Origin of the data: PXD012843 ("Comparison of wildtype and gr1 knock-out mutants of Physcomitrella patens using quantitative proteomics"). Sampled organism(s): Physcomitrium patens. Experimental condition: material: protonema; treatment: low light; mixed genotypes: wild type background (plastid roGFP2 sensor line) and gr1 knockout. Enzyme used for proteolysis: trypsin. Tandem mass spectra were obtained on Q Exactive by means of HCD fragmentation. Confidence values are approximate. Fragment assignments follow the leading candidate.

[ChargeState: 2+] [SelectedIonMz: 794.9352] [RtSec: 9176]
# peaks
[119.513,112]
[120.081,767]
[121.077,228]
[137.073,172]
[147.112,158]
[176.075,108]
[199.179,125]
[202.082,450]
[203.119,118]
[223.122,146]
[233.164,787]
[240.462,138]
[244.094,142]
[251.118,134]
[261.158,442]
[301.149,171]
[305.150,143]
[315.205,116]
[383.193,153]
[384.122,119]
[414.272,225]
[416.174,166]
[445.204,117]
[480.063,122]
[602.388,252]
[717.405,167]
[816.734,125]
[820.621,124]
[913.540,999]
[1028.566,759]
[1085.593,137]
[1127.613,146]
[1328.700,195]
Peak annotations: 147.112 (y1 +K); 602.388 (y6); 717.405 (y7 +D); 913.540 (y9 +PV); 1028.566 (y10 +D); 1127.613 (y11 +V); 1328.700 (y13 +SN); 261.158 (b2 +FL); 445.204 (b4-NH3); 233.164 (a2); 202.082 (SN internal); 301.149 (SNV internal); 383.193 (PVDA internal); 416.174 (SNVD internal); 120.081 (imm(F))
Best candidate: FLSNVDPVDASIALK
Certainty: very strong
PTMs: none
Elemental formula: C72H117N17O23
Precursor error: +3.2 ppm
Matched intensity: 69%
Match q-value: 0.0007
Neutral mass: 1587.856 Da